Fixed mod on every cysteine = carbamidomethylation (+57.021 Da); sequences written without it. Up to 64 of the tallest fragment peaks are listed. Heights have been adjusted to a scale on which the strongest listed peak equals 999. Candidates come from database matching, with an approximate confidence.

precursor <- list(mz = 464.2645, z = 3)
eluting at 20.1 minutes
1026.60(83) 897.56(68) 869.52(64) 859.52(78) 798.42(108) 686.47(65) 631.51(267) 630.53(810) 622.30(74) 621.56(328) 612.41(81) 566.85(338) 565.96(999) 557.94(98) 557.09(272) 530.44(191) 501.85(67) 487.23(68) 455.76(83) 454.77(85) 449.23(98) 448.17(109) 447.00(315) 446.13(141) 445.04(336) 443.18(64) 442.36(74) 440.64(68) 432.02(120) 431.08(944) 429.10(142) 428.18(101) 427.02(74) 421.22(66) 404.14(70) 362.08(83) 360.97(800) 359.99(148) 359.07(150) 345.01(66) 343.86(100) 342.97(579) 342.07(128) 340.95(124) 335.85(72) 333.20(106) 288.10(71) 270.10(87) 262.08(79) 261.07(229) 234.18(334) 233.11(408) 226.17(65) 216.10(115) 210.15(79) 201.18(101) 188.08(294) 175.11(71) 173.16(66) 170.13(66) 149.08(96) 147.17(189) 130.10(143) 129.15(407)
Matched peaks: 147.17 y1 +K; 333.20 y3 +VS; 859.52 y7; 487.23 y8^2 +I; 565.96 y10^2 +AS; 630.53 y11^2 +E; 261.07 b2 +ME; 129.15 y1-H2O; 216.10 y2-H2O; 557.09 y10-H2O^2; 621.56 y11-H2O^2; 233.11 a2
ID: MEASIERIKVSK, probability 0.99
Modified residues: none
Monoisotopic mass: 1389.7650 Da
Error: +4.8 ppm
Matched intensity: 33%
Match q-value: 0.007
Organism: Sus scrofa
Measured neutral mass: 1389.772 Da
Stretches of unproven order: A3-S4, E6-K9, V10-S11

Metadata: Sample source (organism): Sus scrofa domesticus. Sample conditions: strain: Duroc; material: seminal plasma extracellular vesicles; method: nano-LC C18, Orbitrap Fusion Lumos, positive mode, data-dependent acquisition. Enzyme used for proteolysis: trypsin. Precursors were fragmented using HCD. Low-resolution MS/MS; allow 0.5 m/z on fragment masses.